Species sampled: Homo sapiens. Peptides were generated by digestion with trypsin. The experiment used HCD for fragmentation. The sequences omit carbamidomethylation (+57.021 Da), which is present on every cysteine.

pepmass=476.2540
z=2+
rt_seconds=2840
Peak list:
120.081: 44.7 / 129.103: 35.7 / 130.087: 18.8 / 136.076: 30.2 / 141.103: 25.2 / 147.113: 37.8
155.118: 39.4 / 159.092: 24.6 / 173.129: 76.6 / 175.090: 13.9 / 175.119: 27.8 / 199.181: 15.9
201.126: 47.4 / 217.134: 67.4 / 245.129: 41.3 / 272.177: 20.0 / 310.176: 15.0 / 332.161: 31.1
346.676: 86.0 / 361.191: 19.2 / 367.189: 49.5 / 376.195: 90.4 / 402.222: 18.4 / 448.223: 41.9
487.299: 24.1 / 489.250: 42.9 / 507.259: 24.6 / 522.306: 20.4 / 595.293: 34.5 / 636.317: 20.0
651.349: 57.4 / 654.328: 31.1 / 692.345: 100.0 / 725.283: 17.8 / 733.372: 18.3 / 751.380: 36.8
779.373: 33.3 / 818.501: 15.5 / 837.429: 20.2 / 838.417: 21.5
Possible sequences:
1. ISPFSCLK, 99%
Elemental formula: C43H70N10O12S; Calculated mass: 950.4895 Da; Precursor mass error: +4.1 ppm; Matched intensity: 47%; Order taken from the database: S5-L7
Peak labels: 120.081 immonium F, 129.103 y1-H2O, 130.087 y1-NH3, 147.113 y1, 173.129 a2, 201.126 b2, 245.129 y4-H2O^2+, 332.161 int(SPF), 367.189 y6-H2O^2+, 376.195 y6^2+, 489.250 y4-H2O, 507.259 y4, 636.317 y5-H2O, 654.328 y5, 733.372 y6-H2O, 751.380 y6, 838.417 y7